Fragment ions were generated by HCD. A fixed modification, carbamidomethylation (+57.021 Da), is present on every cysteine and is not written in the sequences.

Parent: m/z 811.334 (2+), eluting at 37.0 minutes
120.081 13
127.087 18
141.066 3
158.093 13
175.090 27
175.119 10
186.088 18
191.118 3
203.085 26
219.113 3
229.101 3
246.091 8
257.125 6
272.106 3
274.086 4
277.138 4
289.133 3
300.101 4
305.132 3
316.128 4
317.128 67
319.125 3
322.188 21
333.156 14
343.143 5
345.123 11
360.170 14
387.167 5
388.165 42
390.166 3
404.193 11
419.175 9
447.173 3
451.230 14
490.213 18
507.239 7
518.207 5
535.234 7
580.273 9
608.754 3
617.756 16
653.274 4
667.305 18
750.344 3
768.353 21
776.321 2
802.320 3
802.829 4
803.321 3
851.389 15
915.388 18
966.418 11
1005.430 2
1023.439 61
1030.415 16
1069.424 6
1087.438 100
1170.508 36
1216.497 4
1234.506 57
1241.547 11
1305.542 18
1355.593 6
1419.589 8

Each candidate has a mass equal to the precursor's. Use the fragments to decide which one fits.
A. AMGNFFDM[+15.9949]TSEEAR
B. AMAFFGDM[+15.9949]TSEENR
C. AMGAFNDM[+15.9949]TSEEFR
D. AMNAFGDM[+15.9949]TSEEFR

The answer is D, AMNAFGDM[+15.9949]TSEEFR. Matched fragment ions of the b and y series: 3 for A, 3 for B, 10 for C and 18 for D.

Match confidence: 0.99
Assigned peaks: {"120.081": "F immonium", "158.093": "y1-17", "175.090": "a2", "175.119": "y1", "186.088": "NA internal", "191.118": "AF-28 internal", "203.085": "b2", "219.113": "AF internal", "246.091": "MN internal", "289.133": "a3", "300.101": "b3-17", "317.128": "b3", "322.188": "y2", "333.156": "NAF internal", "360.170": "a4", "388.165": "b4", "447.173": "TSEE internal", "451.230": "y3", "507.239": "a5", "518.207": "b5-17", "535.234": "b5", "580.273": "y4", "608.754": "y10-18^2+", "617.756": "y10^2+", "653.274": "y11^2+", "667.305": "y5", "750.344": "y6-18", "768.353": "y6", "802.829": "prec-17^2+", "851.389": "y7-64", "915.388": "y7", "966.418": "y8-64", "1023.439": "y9-64", "1030.415": "y8", "1069.424": "y9-18", "1087.438": "y9", "1170.508": "y10-64", "1216.497": "y10-18", "1234.506": "y10", "1241.547": "y11-64", "1305.542": "y11", "1355.593": "y12-64", "1419.589": "y12"}